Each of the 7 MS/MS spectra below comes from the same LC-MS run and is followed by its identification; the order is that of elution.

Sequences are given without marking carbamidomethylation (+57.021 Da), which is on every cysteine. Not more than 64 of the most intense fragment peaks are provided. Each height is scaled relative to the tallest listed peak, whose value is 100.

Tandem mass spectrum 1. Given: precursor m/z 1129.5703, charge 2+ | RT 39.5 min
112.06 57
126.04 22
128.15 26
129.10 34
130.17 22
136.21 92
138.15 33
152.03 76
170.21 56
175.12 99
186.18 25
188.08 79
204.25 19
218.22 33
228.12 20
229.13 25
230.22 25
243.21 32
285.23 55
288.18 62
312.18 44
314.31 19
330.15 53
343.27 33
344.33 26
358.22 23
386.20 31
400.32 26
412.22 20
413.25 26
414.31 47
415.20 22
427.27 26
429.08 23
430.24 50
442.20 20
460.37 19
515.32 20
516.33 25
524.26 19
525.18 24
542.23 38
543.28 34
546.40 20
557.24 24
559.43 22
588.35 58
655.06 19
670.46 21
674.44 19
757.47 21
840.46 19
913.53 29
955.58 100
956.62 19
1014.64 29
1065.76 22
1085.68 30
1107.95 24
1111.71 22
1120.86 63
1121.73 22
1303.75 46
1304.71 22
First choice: AGREPSLEDLTSQQTEVELR [90%]
Backbone bonds with an ion: 8 of 19 | From protein: Transcription-repair-coupling factor (mfd, P30958) | Position in protein: 988-1007 | Protein's organism: Escherichia coli | Measured neutral mass: 2257.126 Da
Peak identities: 129.10: b2, 175.12: y1, 285.23: b3, 288.18: y2, 400.32: y3-17, 414.31: b4, 516.33: y4, 840.46: b8, 955.58: b9, 956.62: b9 isotope, 1065.76: y18^2+, 1120.86: precursor-18^2+, 1303.75: y11, 1304.71: y11 isotope

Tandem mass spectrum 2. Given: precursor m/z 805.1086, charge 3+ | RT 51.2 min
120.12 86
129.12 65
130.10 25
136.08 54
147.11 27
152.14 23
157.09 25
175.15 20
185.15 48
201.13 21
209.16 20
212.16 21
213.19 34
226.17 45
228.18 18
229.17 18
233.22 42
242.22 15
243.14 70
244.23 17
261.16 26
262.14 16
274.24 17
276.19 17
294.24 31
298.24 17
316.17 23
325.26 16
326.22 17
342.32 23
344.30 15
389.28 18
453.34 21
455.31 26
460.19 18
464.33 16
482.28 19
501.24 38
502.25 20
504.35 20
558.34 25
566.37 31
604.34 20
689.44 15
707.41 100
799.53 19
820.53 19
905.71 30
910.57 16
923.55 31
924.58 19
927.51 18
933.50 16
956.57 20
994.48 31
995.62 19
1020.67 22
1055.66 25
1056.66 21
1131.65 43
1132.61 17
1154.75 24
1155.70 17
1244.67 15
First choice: LFNKTPNIQIIHAGLECGLFK [99%]
Backbone bonds with an ion: 9 of 20 | From protein: Cytosol non-specific dipeptidase (pepD, P15288) | Position in protein: 418-438 | Protein's organism: Escherichia coli | Measured neutral mass: 2412.304 Da
Peak identities: 120.12: immonium F, 129.12: y1-18, 147.11: y1, 233.22: a2, 243.14: b2-18, 261.16: b2, 276.19: y2-18, 294.24: y2, 389.28: y3-18, 464.33: y4, 566.37: y10^2+, 604.34: b5, 707.41: b19^3+, 905.71: y16^2+, 910.57: b8-18, 923.55: y8, 924.58: y8 isotope, 994.48: y9, 995.62: y9 isotope, 1131.65: y10, 1132.61: y10 isotope, 1244.67: y11

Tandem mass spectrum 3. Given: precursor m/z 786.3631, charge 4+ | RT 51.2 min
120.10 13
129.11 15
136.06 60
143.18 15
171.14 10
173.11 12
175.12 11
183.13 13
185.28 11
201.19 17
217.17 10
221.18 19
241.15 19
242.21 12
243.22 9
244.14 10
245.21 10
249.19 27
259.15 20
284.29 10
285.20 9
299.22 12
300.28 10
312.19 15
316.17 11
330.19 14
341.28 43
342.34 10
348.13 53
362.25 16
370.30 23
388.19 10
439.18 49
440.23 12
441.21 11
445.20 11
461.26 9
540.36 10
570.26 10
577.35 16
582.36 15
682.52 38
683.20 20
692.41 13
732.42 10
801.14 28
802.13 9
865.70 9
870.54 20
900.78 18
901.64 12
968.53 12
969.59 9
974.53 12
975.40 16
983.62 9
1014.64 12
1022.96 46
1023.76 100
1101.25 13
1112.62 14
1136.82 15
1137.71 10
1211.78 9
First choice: EAEEELGIAGVPFAEHGQFYFEDKNCR [99%]
Backbone bonds with an ion: 14 of 26 | From protein: Uncharacterized Nudix hydrolase YfcD (yfcD, P65558) | Position in protein: 88-114 | Protein's organism: Escherichia coli | Measured neutral mass: 3141.423 Da
Peak identities: 120.10: immonium F, 136.06: immonium Y, 173.11: a2, 175.12: y1, 183.13: b2-18, 201.19: b2, 312.19: b3-18, 330.19: b3, 570.26: b5-18, 577.35: y4, 682.52: y16^3+, 683.20: b6-18, 692.41: y5, 732.42: y11^2+, 801.14: y12^2+, 865.70: y13^2+, 900.78: y14^2+, 968.53: y7, 969.59: y7 isotope, 974.53: y15^2+, 1022.96: y16^2+, 1101.25: y18^2+, 1136.82: y19^2+

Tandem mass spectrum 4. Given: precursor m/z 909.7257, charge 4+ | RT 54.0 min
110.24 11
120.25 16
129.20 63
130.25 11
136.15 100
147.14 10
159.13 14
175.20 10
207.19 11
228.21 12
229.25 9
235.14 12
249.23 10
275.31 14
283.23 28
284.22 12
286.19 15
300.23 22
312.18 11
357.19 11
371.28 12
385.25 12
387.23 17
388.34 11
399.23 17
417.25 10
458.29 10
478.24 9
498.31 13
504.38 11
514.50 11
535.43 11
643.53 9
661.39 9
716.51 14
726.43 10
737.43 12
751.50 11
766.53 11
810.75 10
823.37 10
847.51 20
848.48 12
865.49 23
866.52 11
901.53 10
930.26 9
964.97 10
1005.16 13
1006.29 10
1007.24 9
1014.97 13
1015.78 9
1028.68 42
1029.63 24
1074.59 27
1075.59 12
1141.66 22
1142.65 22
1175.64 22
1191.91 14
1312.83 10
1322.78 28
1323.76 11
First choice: VKETPNATWPVHAVITNSTYDGLLYNTDFIKK [99%]
Backbone bonds with an ion: 14 of 31 | From protein: Inducible lysine decarboxylase (cadA, P0A9H4) | Position in protein: 289-320 | Protein's organism: Escherichia coli | Measured neutral mass: 3634.874 Da
Peak identities: 110.24: immonium H, 120.25: immonium F, 129.20: y1-18, 136.15: immonium Y, 147.14: y1, 159.13: immonium W, 228.21: b2, 275.31: y2, 357.19: b3, 458.29: b4, 514.50: b9^2+, 535.43: y4, 716.51: b13^2+, 751.50: y6, 847.51: y7-18, 848.48: y7-18 isotope, 865.49: y7, 866.52: y7 isotope, 930.26: b17^2+, 1028.68: y8, 1029.63: y8 isotope, 1141.66: y9, 1191.91: b22^2+

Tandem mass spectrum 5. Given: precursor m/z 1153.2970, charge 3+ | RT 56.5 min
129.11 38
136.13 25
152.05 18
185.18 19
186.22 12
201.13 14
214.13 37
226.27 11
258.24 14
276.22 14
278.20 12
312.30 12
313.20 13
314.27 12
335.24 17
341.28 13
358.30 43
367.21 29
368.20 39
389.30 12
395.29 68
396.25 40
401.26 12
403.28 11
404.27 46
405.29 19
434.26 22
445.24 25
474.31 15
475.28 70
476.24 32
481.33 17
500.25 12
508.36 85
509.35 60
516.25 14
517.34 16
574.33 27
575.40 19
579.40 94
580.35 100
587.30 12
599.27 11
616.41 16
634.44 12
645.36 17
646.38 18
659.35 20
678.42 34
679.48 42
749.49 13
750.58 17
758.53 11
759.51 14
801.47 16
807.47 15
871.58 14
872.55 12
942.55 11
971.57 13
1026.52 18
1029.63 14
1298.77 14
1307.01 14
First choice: VNYGVTVLPTFKGQPSKPFVGVLSAGINAASPNK [90%]
Backbone bonds with an ion: 13 of 33 | From protein: Maltose/maltodextrin-binding periplasmic protein (malE, P0AEY0) | Position in protein: 266-299 | Protein's organism: Escherichia coli | Measured neutral mass: 3456.869 Da
Peak identities: 129.11: y1-18, 136.13: immonium Y, 214.13: b2, 341.28: y3-17, 358.30: y3, 434.26: b4, 445.24: y4, 516.25: y5, 587.30: y6, 616.41: b6-18, 634.44: b6, 801.47: b15^2+, 871.58: y9, 942.55: y10, 1026.52: b10-18, 1029.63: y11, 1298.77: y14, 1307.01: y26^2+

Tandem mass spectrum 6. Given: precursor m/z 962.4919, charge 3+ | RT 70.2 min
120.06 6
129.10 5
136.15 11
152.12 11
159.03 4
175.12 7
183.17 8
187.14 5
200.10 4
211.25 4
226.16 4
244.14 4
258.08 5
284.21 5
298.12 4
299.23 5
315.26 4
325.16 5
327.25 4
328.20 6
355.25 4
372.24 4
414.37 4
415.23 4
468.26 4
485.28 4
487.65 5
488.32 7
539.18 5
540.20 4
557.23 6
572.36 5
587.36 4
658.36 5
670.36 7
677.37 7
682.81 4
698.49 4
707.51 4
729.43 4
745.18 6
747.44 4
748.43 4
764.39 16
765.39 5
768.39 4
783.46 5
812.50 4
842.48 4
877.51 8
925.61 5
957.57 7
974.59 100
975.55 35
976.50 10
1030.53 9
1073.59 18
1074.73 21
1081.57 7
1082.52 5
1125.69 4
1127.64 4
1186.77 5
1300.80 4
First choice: LTSPETCVAAIGQAGENLVPLSGMLNSR [90%]
Backbone bonds with an ion: 9 of 27 | From protein: Uncharacterized oxidoreductase YdhV (ydhV, P76192) | Position in protein: 153-180 | Protein's organism: Escherichia coli | Measured neutral mass: 2884.454 Da
Peak identities: 175.12: y1, 187.14: a2, 244.14: y2-18, 284.21: b3-18, 677.37: y6, 764.39: y7, 765.39: y7 isotope, 877.51: y8, 974.59: y9, 975.55: y9 isotope, 1030.53: b10, 1073.59: y10, 1186.77: y11, 1300.80: y12

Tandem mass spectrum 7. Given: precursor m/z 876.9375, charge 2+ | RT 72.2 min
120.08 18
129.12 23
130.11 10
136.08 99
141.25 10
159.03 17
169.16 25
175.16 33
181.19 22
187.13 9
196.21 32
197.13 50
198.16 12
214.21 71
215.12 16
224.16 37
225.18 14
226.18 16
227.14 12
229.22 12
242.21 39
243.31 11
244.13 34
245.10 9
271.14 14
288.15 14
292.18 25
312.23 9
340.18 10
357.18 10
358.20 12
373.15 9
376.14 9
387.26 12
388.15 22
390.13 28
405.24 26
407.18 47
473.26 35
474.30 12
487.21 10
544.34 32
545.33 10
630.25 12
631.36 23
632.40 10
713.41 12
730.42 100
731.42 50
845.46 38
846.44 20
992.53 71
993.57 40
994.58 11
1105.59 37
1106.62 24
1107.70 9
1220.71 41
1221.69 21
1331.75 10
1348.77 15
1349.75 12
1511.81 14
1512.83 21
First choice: QLYQDIFDWAGQLR [99%]
Backbone bonds with an ion: 11 of 13 | From protein: Probable protein adenylyltransferase Fic (fic, P20605) | Position in protein: 65-78 | Protein's organism: Escherichia coli | Measured neutral mass: 1751.860 Da
Peak identities: 120.08: immonium F, 136.08: immonium Y, 159.03: immonium W, 175.16: y1, 214.21: a2, 224.16: b2-18, 242.21: b2, 271.14: y2-17, 288.15: y2, 387.26: b3-18, 388.15: b3-17, 405.24: b3, 473.26: y4, 474.30: y4 isotope, 544.34: y5, 545.33: y5 isotope, 630.25: b5-18, 631.36: b5-17, 632.40: b5-17 isotope, 713.41: y6-17, 730.42: y6, 731.42: y6 isotope, 845.46: y7, 846.44: y7 isotope, 992.53: y8, 993.57: y8 isotope, 1105.59: y9, 1106.62: y9 isotope, 1220.71: y10, 1221.69: y10 isotope, 1331.75: y11-17, 1348.77: y11, 1349.75: y11 isotope, 1511.81: y12

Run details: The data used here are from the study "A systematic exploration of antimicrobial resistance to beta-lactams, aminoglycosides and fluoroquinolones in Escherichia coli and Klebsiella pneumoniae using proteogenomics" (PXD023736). Sample organism: Escherichia coli. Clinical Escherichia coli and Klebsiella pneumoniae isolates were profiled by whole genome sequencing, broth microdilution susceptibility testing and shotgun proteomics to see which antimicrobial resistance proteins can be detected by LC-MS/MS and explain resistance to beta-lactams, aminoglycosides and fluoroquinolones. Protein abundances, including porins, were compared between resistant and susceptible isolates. Cleaved with trypsin. Tandem mass spectra were obtained on Orbitrap Fusion Lumos by means of HCD fragmentation. Fragments were measured at unit resolution, so match them within 0.5 m/z.